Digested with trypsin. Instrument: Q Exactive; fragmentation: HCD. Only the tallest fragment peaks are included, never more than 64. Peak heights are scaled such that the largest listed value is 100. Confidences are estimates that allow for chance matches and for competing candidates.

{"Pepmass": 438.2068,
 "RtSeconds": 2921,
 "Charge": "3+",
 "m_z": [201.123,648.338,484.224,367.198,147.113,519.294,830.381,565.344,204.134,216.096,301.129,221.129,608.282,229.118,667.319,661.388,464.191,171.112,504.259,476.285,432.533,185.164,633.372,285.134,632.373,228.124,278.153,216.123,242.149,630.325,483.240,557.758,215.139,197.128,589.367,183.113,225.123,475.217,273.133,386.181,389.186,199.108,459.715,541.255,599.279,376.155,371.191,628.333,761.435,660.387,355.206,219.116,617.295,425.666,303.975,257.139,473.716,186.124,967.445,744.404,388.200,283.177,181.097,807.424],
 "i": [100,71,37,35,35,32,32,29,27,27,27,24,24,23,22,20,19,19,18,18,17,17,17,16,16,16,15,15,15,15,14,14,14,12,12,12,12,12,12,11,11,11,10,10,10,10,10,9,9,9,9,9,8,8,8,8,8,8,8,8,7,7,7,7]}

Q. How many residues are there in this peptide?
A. 10 residues long.

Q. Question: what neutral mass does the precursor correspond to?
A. The expression (m/z − 1.00728) × 3 evaluates to 1311.599 Da.

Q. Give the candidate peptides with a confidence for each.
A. PTFHYYHYGK
Conf.: 0.99

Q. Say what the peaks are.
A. 147.113 [y1] | 204.134 [y2] | 367.198 [y3] | 504.259 [y4] | 667.319 [y5] | 830.381 [y6] | 967.445 [y7] | 484.224 [y7++] | 557.758 [y8++] | 608.282 [y9++] | 199.108 [b2] | 483.240 [b4] | 473.716 [b7++] | 186.124 [y2-H2O] | 599.279 [y9-H2O++] | 181.097 [b2-H2O] | 171.112 [a2] | 432.533 [precursor-NH3+++] | 386.181 [int(TFH)] | 464.191 [int(HYY)]

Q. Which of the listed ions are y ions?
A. y1, y2, y3, y4, y5, y6, y7, y8 and y9.

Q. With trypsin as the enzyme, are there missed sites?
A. The peptide contains none.

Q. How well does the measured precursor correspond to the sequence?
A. The theoretical value, m/z 438.2085, yields a relative error of -3.9 ppm.